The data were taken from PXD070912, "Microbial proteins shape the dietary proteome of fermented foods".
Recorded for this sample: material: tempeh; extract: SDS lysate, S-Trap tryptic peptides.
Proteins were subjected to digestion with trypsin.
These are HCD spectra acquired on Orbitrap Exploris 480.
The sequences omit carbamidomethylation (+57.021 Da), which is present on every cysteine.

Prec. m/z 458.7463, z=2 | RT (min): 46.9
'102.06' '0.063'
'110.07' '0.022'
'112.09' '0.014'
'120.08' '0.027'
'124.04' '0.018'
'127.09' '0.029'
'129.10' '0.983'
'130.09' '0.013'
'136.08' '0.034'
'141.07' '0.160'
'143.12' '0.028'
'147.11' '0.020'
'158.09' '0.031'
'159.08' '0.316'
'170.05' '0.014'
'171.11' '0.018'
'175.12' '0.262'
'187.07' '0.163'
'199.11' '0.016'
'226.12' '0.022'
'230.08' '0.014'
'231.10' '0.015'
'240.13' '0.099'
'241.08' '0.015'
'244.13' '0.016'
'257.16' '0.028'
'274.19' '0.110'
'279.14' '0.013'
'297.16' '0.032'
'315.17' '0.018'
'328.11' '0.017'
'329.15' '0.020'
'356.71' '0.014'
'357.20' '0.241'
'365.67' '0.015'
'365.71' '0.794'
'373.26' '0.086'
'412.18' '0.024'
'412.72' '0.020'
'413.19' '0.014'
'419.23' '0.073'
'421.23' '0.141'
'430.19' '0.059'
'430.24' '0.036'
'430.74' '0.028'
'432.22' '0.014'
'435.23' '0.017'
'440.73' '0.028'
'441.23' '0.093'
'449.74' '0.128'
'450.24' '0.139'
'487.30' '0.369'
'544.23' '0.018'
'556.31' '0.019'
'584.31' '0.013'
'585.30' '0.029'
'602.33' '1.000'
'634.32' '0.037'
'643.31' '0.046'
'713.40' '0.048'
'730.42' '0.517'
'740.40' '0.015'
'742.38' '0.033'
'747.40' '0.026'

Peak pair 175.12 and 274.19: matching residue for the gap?
The difference is 99.07, which corresponds to valine (V), residue mass 99.07.

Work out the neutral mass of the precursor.
Evaluating 2 × (m/z − 1.00728) gives 915.478 Da.

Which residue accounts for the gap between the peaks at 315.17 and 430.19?
Delta = 115.02; match: aspartate (D) (residue mass 115.03).

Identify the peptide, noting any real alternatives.
GEKDNVVR 99%

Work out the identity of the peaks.
175.12 is y1 +R; 274.19 is y2 +V; 373.26 is y3 +V; 487.30 is y4 +N; 602.33 is y5 +D; 730.42 is y6 +K; 365.71 is y6^2+; 187.07 is b2 +GE; 315.17 is b3 +K; 430.19 is b4 +D; 544.23 is b5 +N; 643.31 is b6 +V; 742.38 is b7 +V; 158.09 is y1-NH3; 257.16 is y2-NH3; 584.31 is y5-H2O; 585.30 is y5-NH3; 713.40 is y6-NH3; 356.71 is y6-H2O^2+; 357.20 is y6-NH3^2+; 421.23 is y7-H2O^2+; 297.16 is b3-H2O; 159.08 is a2; 449.74 is precursor-H2O^2+; 450.24 is precursor-NH3^2+; 230.08 is internal-DN; 244.13 is internal-KD; 329.15 is internal-DNV; 102.06 is immonium E; 112.09 is immonium R-NH3

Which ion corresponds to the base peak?
The ion y5 gives the peak at m/z 602.33; it corresponds to the last 5 residues (DNVVR), charge 1+.

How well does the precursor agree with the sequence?
The computed m/z is 458.7460; the error is therefore +0.7 ppm.

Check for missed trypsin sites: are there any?
Missed cleavage count: 1; located after K3.